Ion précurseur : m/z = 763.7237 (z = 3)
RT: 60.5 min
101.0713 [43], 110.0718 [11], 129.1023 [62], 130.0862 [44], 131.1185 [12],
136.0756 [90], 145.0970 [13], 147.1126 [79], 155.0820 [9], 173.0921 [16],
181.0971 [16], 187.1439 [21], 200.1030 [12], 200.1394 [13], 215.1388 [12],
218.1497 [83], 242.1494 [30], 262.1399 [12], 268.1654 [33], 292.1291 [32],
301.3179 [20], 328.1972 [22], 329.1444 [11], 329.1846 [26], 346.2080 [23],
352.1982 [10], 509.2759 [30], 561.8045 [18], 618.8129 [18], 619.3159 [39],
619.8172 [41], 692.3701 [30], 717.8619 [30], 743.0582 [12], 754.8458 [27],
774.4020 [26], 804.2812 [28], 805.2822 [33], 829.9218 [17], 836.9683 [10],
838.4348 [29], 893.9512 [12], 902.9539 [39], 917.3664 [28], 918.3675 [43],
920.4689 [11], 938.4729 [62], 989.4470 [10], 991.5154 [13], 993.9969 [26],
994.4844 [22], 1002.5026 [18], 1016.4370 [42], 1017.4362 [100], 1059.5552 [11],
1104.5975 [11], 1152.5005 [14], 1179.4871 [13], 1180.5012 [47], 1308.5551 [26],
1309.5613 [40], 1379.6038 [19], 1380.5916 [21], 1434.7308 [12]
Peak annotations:
| m/z | ion |
|---|---|
| 147.1126 | y1 |
| 346.2080 | y3 |
| 991.5154 | y9 |
| 1104.5975 | y10 |
| 717.8619 | y13++ |
| 774.4020 | y14++ |
| 838.4348 | y15++ |
| 902.9539 | y16++ |
| 938.4729 | y17++ |
| 1002.5026 | y18++ |
| 173.0921 | b2 |
| 129.1023 | y1-H2O |
| 130.0862 | y1-NH3 |
| 328.1972 | y3-H2O |
| 329.1846 | y3-NH3 |
| 829.9218 | y15-NH3++ |
| 893.9512 | y16-H2O++ |
| 993.9969 | y18-NH3++ |
| 155.0820 | b2-H2O |
| 268.1654 | b3-H2O |
| 145.0970 | a2 |
| 329.1444 | int(QAE) |
| 101.0713 | immonium Q |
Candidate: ATLQAEQLSNELATERSTAQK
Confidence: fair, 75%
Other contenders: ATLQAEQLSNELATERSTQAK (speculative, 15%)
The peaks leave doubt about the order of one residue pair.
Observed mass: 2288.149 Da

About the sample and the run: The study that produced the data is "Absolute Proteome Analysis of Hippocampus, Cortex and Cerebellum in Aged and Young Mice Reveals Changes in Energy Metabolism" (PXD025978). The sample material stems from Mus musculus. The sample: strain: C57BL/10J; extract: SDS lysate, MED FASP LysC and trypsin digest. Digestion enzyme: trypsin. The peptide ions were fragmented by HCD; the mass spectrometer was Q Exactive HF.